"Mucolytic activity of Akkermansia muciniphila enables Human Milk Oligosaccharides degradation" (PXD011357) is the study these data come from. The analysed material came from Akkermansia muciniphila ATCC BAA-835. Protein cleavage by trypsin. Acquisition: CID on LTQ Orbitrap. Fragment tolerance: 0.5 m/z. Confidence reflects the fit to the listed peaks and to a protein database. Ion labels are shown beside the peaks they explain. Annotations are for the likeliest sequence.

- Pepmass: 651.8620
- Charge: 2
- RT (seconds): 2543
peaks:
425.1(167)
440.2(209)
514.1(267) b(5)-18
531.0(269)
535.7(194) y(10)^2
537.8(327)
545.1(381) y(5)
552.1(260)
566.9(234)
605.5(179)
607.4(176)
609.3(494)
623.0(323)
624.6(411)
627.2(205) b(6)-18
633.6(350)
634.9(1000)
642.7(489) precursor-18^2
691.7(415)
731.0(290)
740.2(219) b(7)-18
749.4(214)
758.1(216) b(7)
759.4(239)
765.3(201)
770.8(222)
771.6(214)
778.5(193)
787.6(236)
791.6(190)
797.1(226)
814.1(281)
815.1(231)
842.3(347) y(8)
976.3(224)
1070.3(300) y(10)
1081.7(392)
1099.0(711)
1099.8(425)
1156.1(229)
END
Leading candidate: MTVEALLNQVGK (prob. 98%)
Precursor error: +6.2 ppm
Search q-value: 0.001
Organism: Akkermansia muciniphila
Measured neutral mass: 1301.709 Da
Order taken from the database: M1-T2, V3-E4, A5-L7, N8-K12